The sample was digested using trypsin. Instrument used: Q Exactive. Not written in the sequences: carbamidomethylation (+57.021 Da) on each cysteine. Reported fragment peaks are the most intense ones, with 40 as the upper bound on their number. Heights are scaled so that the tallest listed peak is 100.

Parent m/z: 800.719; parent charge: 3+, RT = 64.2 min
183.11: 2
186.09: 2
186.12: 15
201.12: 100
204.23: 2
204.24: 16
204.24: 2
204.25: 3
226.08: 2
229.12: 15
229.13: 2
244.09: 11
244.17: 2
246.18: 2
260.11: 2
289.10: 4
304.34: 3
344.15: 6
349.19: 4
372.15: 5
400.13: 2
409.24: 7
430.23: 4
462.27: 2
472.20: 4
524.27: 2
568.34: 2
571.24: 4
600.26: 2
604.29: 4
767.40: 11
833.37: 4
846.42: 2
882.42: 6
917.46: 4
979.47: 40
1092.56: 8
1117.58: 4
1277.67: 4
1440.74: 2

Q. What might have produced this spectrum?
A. DIDQQCVTYGKLPDGSVDYVK
Assignment confidence: 0.99

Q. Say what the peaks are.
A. 246.18: y2, 409.24: y3, 524.27: y4, 767.40: y7, 882.42: y8, 979.47: y9, 1092.56: y10, 1277.67: y12, 1440.74: y13, 229.12: b2, 344.15: b3, 472.20: b4, 600.26: b5, 201.12: a2, 186.12: int. GK, 244.09: int. DQ, 260.11: int. CV, 289.10: int. QC, 349.19: int. YGK, 372.15: int. DQQ, 462.27: int. YGKL, 571.24: int. PDGSVD
Probable co-eluting peptide: GAGAGGLSLAIEGPSESK (2+, m/z 800.91): 186.09: b3, 604.29: y6, 846.42: y8, 917.46: y9, 1117.58: y11